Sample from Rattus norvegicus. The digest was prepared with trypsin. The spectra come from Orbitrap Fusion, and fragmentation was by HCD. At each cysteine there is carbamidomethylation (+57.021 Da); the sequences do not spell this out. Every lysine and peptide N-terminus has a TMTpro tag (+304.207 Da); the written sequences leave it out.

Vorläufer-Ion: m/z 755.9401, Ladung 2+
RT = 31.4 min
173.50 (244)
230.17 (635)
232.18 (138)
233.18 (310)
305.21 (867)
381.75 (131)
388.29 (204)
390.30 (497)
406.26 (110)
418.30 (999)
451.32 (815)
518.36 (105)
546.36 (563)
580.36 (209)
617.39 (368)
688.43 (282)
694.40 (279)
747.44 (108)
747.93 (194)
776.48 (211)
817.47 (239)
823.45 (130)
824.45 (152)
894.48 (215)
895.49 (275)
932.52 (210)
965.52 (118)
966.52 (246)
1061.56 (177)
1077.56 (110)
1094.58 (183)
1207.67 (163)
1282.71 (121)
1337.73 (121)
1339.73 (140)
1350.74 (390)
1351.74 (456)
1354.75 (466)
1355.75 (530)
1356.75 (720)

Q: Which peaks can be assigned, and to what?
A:
451.32,y1 +K
580.36,y2 +E
694.40,y3 +N
823.45,y4 +E
894.48,y5 +A
965.52,y6 +A
418.30,b1 +L
546.36,b2 +Q
617.39,b3 +A
688.43,b4 +A
817.47,b5 +E
390.30,a1
518.36,a2
305.21,whole tag

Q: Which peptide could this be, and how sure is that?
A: LQAAENEK
Match confidence: confident, 99%
Other possibilities: none close

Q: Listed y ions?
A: y1, y2, y3, y4, y5 and y6.